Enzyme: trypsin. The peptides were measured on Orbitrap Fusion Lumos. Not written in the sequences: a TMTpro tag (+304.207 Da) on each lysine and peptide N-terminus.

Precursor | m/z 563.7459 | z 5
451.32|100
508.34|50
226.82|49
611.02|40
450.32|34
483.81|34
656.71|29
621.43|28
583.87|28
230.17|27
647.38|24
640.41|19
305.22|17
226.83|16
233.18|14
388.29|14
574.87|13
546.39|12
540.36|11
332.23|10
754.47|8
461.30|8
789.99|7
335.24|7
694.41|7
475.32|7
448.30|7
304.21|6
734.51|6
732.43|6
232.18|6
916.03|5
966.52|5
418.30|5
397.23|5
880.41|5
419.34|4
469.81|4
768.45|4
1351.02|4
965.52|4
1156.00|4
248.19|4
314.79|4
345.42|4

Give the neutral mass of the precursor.
The calculation (m/z − 1.00728) × 5 returns 2813.693 Da.

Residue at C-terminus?
Residue: lysine (K).

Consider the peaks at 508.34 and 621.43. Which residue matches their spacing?
The distance between the peaks is 113.09, which fits the residue mass of leucine or isoleucine (L/I), 113.08.

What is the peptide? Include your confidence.
1. KGTAISLVEAHDHLLLGK, 0.99

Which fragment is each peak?
m/z 305.22: intact tag
m/z 448.30: b3++
m/z 451.32: y1
m/z 483.81: b4++
m/z 508.34: y2
m/z 540.36: b5++
m/z 574.87: b6-H2O++
m/z 583.87: b6++
m/z 611.02: b12+++
m/z 621.43: y3
m/z 640.41: b7++
m/z 656.71: b13+++
m/z 694.41: b14+++
m/z 734.51: y4
m/z 754.47: b9++
m/z 768.45: y11++
m/z 789.99: b10++
m/z 916.03: b12++

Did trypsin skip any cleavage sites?
Uncut after K1; total 1.